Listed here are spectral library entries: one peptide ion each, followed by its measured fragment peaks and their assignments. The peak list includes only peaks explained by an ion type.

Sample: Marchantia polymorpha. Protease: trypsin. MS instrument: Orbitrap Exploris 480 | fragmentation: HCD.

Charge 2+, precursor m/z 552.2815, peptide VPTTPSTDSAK
Mz=129.102 | h=86 | annotation=y1-H2O; Mz=130.086 | h=59 | annotation=y1-NH3; Mz=147.113 | h=85 | annotation=y1; Mz=157.097 | h=18 | annotation=internal PS-CO; Mz=169.133 | h=192 | annotation=a2; Mz=171.112 | h=165 | annotation=internal PT-CO; Mz=175.107 | h=26 | annotation=internal TT-CO; Mz=181.097 | h=154 | annotation=internal PT-H2O
Mz=185.092 | h=62 | annotation=internal PS; Mz=197.128 | h=148 | annotation=b2; Mz=199.107 | h=191 | annotation=internal PT; Mz=203.102 | h=24 | annotation=internal TT; Mz=218.150 | h=30 | annotation=y2; Mz=280.165 | h=25 | annotation=b3-H2O; Mz=282.144 | h=244 | annotation=internal PTT-H2O; Mz=298.175 | h=41 | annotation=b3
Mz=300.154 | h=63 | annotation=internal PTT; Mz=305.181 | h=117 | annotation=y3; Mz=353.173 | h=139 | annotation=y7++; Mz=381.212 | h=44 | annotation=b4-H2O; Mz=394.692 | h=204 | annotation=y8-H2O++; Mz=399.223 | h=35 | annotation=b4; Mz=401.166 | h=78 | annotation=internal PSTD; Mz=403.697 | h=41 | annotation=y8++
Mz=420.208 | h=44 | annotation=y4; Mz=488.196 | h=25 | annotation=internal PSTDS; Mz=493.741 | h=21 | annotation=y10-H2O++; Mz=502.747 | h=281 | annotation=y10++; Mz=521.255 | h=58 | annotation=y5; Mz=559.234 | h=31 | annotation=internal PSTDSA; Mz=608.286 | h=92 | annotation=y6; Mz=687.329 | h=75 | annotation=y7-H2O
Mz=705.340 | h=999 | annotation=y7; Mz=788.376 | h=43 | annotation=y8-H2O; Mz=806.387 | h=415 | annotation=y8; Mz=889.425 | h=41 | annotation=y9-H2O; Mz=907.435 | h=500 | annotation=y9; Mz=1004.487 | h=138 | annotation=y10
Estimated probability: 0.99

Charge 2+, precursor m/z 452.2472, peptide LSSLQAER
Mz=158.093 | h=53 | annotation=y1-NH3; Mz=173.092 | h=40 | annotation=internal AE-CO; Mz=173.128 | h=523 | annotation=a2; Mz=175.119 | h=300 | annotation=y1; Mz=183.113 | h=154 | annotation=b2-H2O; Mz=200.103 | h=24 | annotation=internal QA; Mz=201.087 | h=28 | annotation=internal AE; Mz=201.123 | h=256 | annotation=b2
Mz=242.149 | h=46 | annotation=internal LQ; Mz=243.127 | h=42 | annotation=y4-H2O++; Mz=252.133 | h=70 | annotation=y4++; Mz=270.144 | h=180 | annotation=b3-H2O; Mz=287.136 | h=31 | annotation=y2-NH3; Mz=288.155 | h=24 | annotation=b3; Mz=304.162 | h=45 | annotation=y2; Mz=329.182 | h=25 | annotation=internal SLQ
Mz=343.184 | h=49 | annotation=y6-H2O++; Mz=358.172 | h=53 | annotation=y3-NH3; Mz=375.198 | h=239 | annotation=y3; Mz=485.246 | h=78 | annotation=y4-H2O; Mz=486.228 | h=124 | annotation=y4-NH3; Mz=503.256 | h=402 | annotation=y4; Mz=599.317 | h=23 | annotation=y5-NH3; Mz=616.341 | h=226 | annotation=y5
Mz=686.347 | h=41 | annotation=y6-NH3; Mz=703.372 | h=910 | annotation=y6; Mz=772.394 | h=87 | annotation=y7-H2O; Mz=790.405 | h=999 | annotation=y7
Estimated probability: 0.99